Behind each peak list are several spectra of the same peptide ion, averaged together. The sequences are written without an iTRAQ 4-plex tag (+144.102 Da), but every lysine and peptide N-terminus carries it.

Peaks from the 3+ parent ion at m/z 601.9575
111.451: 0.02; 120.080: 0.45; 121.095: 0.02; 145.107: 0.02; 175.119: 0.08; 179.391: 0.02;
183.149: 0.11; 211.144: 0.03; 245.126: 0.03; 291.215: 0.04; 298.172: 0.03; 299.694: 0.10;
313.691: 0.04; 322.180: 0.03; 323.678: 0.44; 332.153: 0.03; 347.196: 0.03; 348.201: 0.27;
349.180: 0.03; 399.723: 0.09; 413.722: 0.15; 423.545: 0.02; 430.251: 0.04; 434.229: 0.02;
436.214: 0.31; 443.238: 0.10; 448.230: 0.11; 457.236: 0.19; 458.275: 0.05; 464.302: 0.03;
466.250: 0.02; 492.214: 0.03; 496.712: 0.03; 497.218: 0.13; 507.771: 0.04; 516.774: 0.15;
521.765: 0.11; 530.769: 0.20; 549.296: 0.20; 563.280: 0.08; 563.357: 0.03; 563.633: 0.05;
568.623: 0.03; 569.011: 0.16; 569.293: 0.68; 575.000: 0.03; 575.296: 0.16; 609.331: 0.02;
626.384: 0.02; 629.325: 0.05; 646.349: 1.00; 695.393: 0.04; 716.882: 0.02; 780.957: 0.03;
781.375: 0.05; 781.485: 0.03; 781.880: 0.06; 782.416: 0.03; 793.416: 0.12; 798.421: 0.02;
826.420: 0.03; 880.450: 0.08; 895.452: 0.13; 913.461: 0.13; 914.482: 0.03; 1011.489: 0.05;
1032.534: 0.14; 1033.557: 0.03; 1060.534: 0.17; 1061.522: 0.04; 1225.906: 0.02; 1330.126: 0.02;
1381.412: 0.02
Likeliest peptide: ERPVS(ph)MSFPLSSSR (prob. 99%)
Backbone bonds with an ion: 10 of 13; From protein: FYVE, RhoGEF and PH domain-containing protein 5 (Fgd5, Q80UZ0); Protein positions: 1069-1082; Order not fixed by the main ion series: E1-R2, P3-V4
Fragment matches:
imm(F): 120.08
tag ion: 145.11
y1+: 175.12
internal-PL-CO: 183.15
internal-PL: 211.14
y2-NH3+: 245.13
internal-PLS: 298.17
b4++: 313.69
y6++: 323.68
y3-NH3+: 332.15
b5-H3PO4++: 348.20
y3+: 349.18
b6-H3PO4++: 413.72
b2+: 430.25
y4+: 436.21
b7-H3PO4++: 457.24
b7-H2O++: 497.22
b8-H3PO4++: 530.77
y5+: 549.30
precursor-H3PO4+++: 569.29
y6-NH3+: 629.33
y6+: 646.35
b5-H3PO4+: 695.39
y7+: 793.42
y8+: 880.45
b7-H3PO4+: 913.46
y9+: 1011.49
b8-H3PO4+: 1060.53
b8-H3PO4+ iso1: 1061.52

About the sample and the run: Origin (species): Mus musculus. Peptides were fragmented with HCD.